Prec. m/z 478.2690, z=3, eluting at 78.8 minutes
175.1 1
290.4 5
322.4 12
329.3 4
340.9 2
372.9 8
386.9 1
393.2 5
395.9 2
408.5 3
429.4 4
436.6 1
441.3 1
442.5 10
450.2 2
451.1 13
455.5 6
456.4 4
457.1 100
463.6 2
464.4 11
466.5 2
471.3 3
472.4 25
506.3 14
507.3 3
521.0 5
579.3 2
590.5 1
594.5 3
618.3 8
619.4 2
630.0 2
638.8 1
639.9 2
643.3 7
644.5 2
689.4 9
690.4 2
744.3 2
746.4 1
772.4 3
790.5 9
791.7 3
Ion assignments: 175.1 = y1; 393.2 = y3; 506.3 = y4; 643.3 = y5; 322.4 = y5++; 744.3 = y6; 372.9 = y6++; 471.3 = b3; 618.3 = b4; 689.4 = b5; 790.5 = b6; 395.9 = b6++; 464.4 = b7++; 521.0 = b8++; 594.5 = b9++; 472.4 = precursor-H2O+++; 507.3 = y4 iso1; 619.4 = b4 iso1; 644.5 = y5 iso1; 690.4 = b5 iso1
Candidates, best first:
1. [TMT6plex]-IAGFATHLM[Oxidation]AR, near certain
Backbone bonds with an ion: 8 of 10; Protein: 40S ribosomal protein S17-B (PAPYR_7054, A0ABQ8UDV4); Position in protein: 252-262; Taxon: Paratrimastix pyriformis; Neutral mass: 1431.785 Da

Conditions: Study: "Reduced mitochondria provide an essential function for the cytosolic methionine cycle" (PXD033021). In terms of species, the sample is from Paratrimastix pyriformis. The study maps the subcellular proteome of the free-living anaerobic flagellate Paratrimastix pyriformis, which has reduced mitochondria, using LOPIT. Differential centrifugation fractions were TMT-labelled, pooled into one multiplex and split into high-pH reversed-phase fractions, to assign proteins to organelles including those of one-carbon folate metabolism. Experimental condition: material: cells; tmt channels: differential centrifugation subcellular fractions (LOPIT). The peptides result from digestion with trypsin. Note that the data were acquired on Orbitrap Fusion with CID fragmentation. Fragment masses are of low resolution, good to about 0.5 m/z.